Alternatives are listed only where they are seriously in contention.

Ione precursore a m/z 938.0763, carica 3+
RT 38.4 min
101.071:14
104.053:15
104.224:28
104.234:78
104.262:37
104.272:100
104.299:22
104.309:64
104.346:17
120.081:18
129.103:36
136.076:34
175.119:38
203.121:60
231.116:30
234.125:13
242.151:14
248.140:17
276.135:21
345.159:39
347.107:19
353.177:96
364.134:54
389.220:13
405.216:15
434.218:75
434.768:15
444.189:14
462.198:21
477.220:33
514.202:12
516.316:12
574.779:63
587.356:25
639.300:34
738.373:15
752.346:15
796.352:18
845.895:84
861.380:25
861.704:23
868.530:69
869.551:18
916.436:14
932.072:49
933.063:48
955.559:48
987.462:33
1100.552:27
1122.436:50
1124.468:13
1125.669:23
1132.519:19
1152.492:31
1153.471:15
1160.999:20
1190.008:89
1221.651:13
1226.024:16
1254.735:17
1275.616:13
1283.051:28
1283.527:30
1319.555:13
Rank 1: MVNFGSAMFDVANEEGLASDRDQMR and a sodium ion in place of a proton (+21.982 Da), position not fixed by the fragments (prob. 0.40)
Neutral mass: 2811.207 Da
Annotated peaks:
101.071:14 "immonium Q"
104.053:15 "immonium M"
104.224:28 "?"
104.234:78 "?"
104.262:37 "?"
104.272:100 "?"
104.299:22 "?"
104.309:64 "?"
104.346:17 "?"
120.081:18 "immonium F"
129.103:36 "?"
136.076:34 "?"
175.119:38 "y(1)"
203.121:60 "a(2)"
231.116:30 "b(2)"
234.125:13 "?"
242.151:14 "int GLA"
248.140:17 "?"
276.135:21 "?"
345.159:39 "b(3)"
347.107:19 "?"
353.177:96 "y(5)²⁺"
364.134:54 "?"
389.220:13 "?"
405.216:15 "?"
434.218:75 "y(3)"
434.768:15 "?"
444.189:14 "?"
462.198:21 "?"
477.220:33 "?"
514.202:12 "?"
516.316:12 "?"
574.779:63 "y(10)²⁺"
587.356:25 "?"
639.300:34 "y(11)²⁺"
738.373:15 "?"
752.346:15 "?"
796.352:18 "?"
845.895:84 "y(15)²⁺"
861.380:25 "?"
861.704:23 "?"
868.530:69 "?"
869.551:18 "?"
916.436:14 "?"
932.072:49 "precursor-H2O³⁺"
933.063:48 "?"
955.559:48 "?"
987.462:33 "?"
1100.552:27 "?"
1122.436:50 "b(10)"
1124.468:13 "?"
1125.669:23 "?"
1132.519:19 "?"
1152.492:31 "y(21)-NH3²⁺"
1153.471:15 "?"
1160.999:20 "y(21)²⁺"
1190.008:89 "b(22)²⁺"
1221.651:13 "?"
1226.024:16 "y(22)-NH3²⁺"
1254.735:17 "?"
1275.616:13 "?"
1283.051:28 "y(23)-NH3²⁺"
1283.527:30 "?"
1319.555:13 "b(24)²⁺"

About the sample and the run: Species in the dataset: Nitratidesulfovibrio vulgaris str. Hildenborough and Methanococcus maripaludis S2. Stationary-phase cells pelleted, washed, sonicated in Tris; 100 µg protein reduced, alkylated and trypsin-digested by protein aggregation capture; peptides analysed by EASY nanoLC1000 with Orbitrap Exploris 480 MS/MS, label-free. Recorded for this sample: treatment: monoculture; material: whole cells; medium: CCMA medium, anaerobic, 37 °C; time: stationary phase. Digestion: trypsin. Instrument and fragmentation method: Orbitrap Exploris 480, HCD.